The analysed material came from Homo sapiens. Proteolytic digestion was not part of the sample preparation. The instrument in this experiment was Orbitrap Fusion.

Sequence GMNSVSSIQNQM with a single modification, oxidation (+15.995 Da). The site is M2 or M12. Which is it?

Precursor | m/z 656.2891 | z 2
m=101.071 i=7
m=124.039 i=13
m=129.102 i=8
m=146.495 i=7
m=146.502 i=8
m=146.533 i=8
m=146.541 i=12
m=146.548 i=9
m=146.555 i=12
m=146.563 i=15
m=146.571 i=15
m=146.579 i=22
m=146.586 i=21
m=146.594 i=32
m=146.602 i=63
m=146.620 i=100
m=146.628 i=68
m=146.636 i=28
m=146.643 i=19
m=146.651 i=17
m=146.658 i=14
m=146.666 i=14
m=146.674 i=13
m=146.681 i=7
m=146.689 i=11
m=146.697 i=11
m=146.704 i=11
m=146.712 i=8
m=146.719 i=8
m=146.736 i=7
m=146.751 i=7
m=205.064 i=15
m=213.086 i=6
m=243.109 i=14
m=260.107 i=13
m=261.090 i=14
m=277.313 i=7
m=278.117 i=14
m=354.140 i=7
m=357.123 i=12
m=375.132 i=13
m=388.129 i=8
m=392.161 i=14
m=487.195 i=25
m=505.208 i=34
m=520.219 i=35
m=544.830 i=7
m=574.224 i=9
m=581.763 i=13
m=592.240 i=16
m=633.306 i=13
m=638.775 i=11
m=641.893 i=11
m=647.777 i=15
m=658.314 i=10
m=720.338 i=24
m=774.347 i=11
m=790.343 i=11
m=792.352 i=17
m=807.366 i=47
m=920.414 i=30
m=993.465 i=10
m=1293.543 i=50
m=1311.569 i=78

Judged by b5 at 505.208, y4 at 520.219 and y7 at 807.366, the fit is to M2 and not to M12. The location is M2: GM(ox)NSVSSIQNQM.

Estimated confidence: very strong, 99%
Peak identities: 278.12 [y2], 392.16 [y3], 520.22 [y4], 633.31 [y5], 720.34 [y6], 807.37 [y7], 993.47 [y9], 205.06 [b2], 505.21 [b5], 592.24 [b6], 792.35 [b8], 920.41 [b9], 260.11 [y2-H2O], 261.09 [y2-NH3], 375.13 [y3-NH3], 790.34 [y7-NH3], 388.13 [b4-H2O], 487.20 [b5-H2O], 574.22 [b6-H2O], 774.35 [b8-H2O], 647.78 [prec-NH3++], 1311.57 [prec], 101.07 [immonium Q]